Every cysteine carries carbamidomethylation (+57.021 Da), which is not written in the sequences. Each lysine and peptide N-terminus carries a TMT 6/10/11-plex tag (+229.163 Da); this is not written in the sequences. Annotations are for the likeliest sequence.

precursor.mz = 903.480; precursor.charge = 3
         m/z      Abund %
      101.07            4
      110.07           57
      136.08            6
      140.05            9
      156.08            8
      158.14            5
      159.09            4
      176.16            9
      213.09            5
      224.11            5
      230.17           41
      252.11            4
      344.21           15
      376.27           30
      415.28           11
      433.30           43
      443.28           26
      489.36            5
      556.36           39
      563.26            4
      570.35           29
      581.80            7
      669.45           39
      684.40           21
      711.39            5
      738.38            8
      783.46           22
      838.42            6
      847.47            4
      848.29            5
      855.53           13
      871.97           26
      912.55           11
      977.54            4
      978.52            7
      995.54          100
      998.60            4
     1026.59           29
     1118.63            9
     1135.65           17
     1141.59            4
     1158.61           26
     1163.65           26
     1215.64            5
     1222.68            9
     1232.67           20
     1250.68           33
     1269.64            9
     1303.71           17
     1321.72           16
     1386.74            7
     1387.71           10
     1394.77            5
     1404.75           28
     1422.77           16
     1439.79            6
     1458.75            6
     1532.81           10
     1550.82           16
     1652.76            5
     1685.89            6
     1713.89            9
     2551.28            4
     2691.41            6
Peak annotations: y1 (376.27) | y2 (433.30) | y3 (570.35) | y4 (684.40) | y5 (783.46) | y7 (995.54) | y8 (1158.61) | y10 (1387.71) | y11 (1458.75) | b1 (344.21) | b2 (443.28) | b3 (556.36) | b4 (669.45) | b5 (855.53) | b6 (912.55) | b7 (1026.59) | b8 (1163.65) | b9 (1250.68) | b10 (1321.72) | b11 (1422.77) | b12 (1550.82) | b13 (1713.89) | y7-H2O (977.54) | y7-NH3 (978.52) | y9-NH3 (1269.64) | b9-H2O (1232.67) | b10-H2O (1303.71) | b11-H2O (1404.75) | b12-H2O (1532.81) | a2 (415.28) | a7 (998.60) | a8 (1135.65) | a9 (1222.68) | a11 (1394.77) | a13 (1685.89) | internal PD (213.09) | internal NH-CO (224.11) | internal NH (252.11) | internal PDVNH (563.26) | immonium Q (101.07) | immonium H (110.07) | immonium Y (136.08) | immonium W (159.09) | tag ion (230.17)
Match: NVIIWGNHSATQYPDVNHGK [almost certain, 99%]
Theoretical neutral mass: 2707.4236 Da
Explained intensity: 86%
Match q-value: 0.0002
From protein: Malate dehydrogenase, cytoplasmic (NEMVEDRAFT_v1g185681, A7S4V3)
Protein positions: 180-199
Observed mass: 2707.418 Da
Order taken from the database: P14-D15

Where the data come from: Species: Nematostella vectensis. Sample conditions: material: decellularized mesoglea (extracellular matrix). Protease used: trypsin. Instrument used: Q Exactive.